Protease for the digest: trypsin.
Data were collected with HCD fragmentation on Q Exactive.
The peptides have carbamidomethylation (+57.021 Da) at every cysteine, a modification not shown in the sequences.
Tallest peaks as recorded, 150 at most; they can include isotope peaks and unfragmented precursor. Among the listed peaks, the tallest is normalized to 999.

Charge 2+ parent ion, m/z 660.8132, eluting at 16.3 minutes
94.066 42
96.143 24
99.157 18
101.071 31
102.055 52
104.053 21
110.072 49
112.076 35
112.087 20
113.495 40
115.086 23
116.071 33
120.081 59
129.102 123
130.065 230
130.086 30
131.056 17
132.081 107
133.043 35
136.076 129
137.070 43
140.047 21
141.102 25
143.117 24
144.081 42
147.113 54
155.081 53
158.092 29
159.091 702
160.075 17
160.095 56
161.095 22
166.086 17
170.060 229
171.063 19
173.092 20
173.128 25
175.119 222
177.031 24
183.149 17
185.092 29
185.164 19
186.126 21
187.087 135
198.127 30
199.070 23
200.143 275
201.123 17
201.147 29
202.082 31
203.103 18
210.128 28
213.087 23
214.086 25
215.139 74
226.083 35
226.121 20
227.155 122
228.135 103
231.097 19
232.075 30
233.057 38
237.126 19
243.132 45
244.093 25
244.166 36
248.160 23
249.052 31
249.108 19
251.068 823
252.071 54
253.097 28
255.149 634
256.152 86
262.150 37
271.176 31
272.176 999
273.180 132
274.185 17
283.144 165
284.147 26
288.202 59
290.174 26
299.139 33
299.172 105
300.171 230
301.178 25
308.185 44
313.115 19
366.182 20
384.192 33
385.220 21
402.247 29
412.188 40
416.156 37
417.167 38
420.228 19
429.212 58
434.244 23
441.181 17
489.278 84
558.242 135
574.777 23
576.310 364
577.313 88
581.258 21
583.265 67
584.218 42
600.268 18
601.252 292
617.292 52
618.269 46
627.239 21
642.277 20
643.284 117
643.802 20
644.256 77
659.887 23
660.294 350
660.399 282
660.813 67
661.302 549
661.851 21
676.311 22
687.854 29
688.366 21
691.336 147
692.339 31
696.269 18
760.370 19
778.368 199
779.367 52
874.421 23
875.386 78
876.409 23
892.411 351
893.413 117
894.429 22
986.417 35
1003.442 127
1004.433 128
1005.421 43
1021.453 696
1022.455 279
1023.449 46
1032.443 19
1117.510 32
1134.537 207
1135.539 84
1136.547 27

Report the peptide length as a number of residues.
11 residues long.

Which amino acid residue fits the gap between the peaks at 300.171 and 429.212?
Delta = 129.041; match: glutamate (E) (residue mass 129.043).

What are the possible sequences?
WLENSDSSNLR, 99%

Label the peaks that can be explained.
272.176	a2
159.091	Imm-W
1021.453	y9
576.310	y5
892.411	y8
1022.455	y9 isotope
300.171	b2
175.119	y1
1134.537	y10
778.368	y7
691.336	y6
273.180	a2 isotope
1004.433	y9-NH3
1003.442	y9-H2O
893.413	y8 isotope
228.135	internal NL
577.313	y5 isotope
1135.539	y10 isotope
489.278	y4
875.386	y8-NH3
215.139	internal LE-CO
660.813	precursor^2
288.202	y2
429.212	b3
160.095	Imm-W isotope
779.367	y7 isotope
102.055	Imm-E
1023.449	y9 2nd isotope
243.132	internal LE
226.083	internal EN-H2O
1117.510	y10-NH3
202.082	internal NS
692.339	y6 isotope
271.176	y2-NH3
402.247	y3
158.092	y1-NH3
1136.547	y10 2nd isotope
244.093	internal EN
385.220	y3-NH3
112.087	Imm-R-NH3
274.185	a2 2nd isotope

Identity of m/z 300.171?
Assignment for m/z 300.171: b2, i.e. the first 2 residues (WL), charge 1+.